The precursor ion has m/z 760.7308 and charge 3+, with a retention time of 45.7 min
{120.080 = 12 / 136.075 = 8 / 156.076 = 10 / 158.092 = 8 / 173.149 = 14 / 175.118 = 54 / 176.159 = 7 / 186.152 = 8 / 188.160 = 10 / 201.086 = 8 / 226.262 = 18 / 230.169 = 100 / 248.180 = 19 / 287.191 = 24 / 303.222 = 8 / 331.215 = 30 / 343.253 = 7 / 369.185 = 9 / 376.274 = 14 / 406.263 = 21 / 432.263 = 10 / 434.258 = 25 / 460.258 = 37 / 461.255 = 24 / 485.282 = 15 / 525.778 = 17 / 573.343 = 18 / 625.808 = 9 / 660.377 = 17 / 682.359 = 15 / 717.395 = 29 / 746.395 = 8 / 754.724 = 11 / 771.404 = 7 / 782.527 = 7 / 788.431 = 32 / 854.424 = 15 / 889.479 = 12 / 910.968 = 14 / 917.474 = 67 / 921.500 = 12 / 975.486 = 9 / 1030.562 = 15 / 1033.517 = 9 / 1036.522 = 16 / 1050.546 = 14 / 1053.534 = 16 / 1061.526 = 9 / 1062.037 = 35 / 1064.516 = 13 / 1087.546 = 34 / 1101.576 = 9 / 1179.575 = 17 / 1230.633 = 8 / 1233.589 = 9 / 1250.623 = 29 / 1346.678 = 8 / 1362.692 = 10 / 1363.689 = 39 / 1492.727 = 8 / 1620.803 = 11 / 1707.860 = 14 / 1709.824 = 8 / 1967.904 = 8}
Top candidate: [TMT6plex]-TEISGAEIAEEMEK[TMT6plex]ER
Estimated probability: 99%
PTMs: a TMT 6/10/11-plex tag on the N-terminus and a TMT 6/10/11-plex tag on K14; Formula: C90[13C]8H164N22[15N]2O35S; Share of listed intensity explained: 66%; Backbone bonds with an ion: 12 of 15; Source protein: Arf-GAP with SH3 domain, ANK repeat and PH domain-containing protein 2 (ASAP2, O43150); Location: 176-191; Measured neutral mass: 2279.171 Da
Fragment annotation:
| m/z | ion |
|---|---|
| 230.169 | tag ion |
| 917.474 | b7 |
| 175.118 | y1 |
| 1363.689 | y9 |
| 460.258 | b2 |
| 788.431 | b6 |
| 331.215 | b1 |
| 717.395 | b5 |
| 1250.623 | y8 |
| 461.255 | y5++ |
| 573.343 | b3 |
| 1179.575 | y7 |
| 660.377 | b4 |
| 525.778 | y6++ |
| 1053.534 | b15++ |
| 682.359 | y9++ |
| 854.424 | y13++ |
| 1030.562 | b8 |
| 1707.860 | y13 |
| 910.968 | y14++ |
| 1050.546 | y6 |
| 889.479 | a7 |
| 921.500 | y5 |
| 1620.803 | y12 |
| 754.724 | precursor-H2O+++ |
| 432.263 | a2 |
| 625.808 | y8++ |
| 975.486 | y15++ |
| 1033.517 | y6-NH3 |
| 1233.589 | y8-NH3 |
| 1492.727 | y10 |
| 303.222 | a1 |
| 201.086 | internal AE |
| 1346.678 | y9-NH3 |
| 158.092 | y1-NH3 |
| 1230.633 | b10 |

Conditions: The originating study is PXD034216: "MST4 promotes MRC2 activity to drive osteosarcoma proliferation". The origin of the sample is Homo sapiens. Conditions of this sample: strain: SaOS-2; material: osteosarcoma cells; tmt mix: MST4 overexpression and empty vector control, three replicates each. Enzymatic digestion was performed using trypsin. Fragment spectra were generated by HCD and measured on Orbitrap Fusion.